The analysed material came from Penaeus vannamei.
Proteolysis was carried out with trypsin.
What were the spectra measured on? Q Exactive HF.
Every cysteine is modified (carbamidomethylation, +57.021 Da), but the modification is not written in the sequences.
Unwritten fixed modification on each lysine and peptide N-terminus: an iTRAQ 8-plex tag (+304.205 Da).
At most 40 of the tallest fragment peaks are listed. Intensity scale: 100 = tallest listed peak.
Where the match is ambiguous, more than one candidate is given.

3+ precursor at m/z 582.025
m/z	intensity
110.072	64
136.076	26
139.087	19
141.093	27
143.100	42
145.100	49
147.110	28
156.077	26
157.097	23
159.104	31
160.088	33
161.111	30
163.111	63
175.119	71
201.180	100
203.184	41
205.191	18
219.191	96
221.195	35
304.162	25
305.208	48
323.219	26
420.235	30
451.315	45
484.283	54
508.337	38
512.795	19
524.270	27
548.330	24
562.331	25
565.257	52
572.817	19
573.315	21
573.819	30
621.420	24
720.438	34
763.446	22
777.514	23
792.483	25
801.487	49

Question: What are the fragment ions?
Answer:
m/z 451.32: y1 +K
m/z 508.34: y2 +G
m/z 621.42: y3 +I
m/z 777.51: y5 +GV
m/z 420.24: b1 +D
m/z 484.28: b3^2 +KD
m/z 512.80: b4^2 +G
m/z 562.33: b5^2 +V

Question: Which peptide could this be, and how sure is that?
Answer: {"DKDGVIGK": 0.99}

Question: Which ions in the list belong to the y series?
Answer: y1, y2, y3 and y5.

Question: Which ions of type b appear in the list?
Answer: b1, b3, b4 and b5.

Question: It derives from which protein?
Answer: Myosin regulatory light chain 2 (C7M84_013542, B7SNI3), residues 45 to 52 (shared; other genes: 1).

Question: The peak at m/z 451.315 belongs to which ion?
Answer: mz=451.315; ion=y1; description=the last residue (K), charge 1+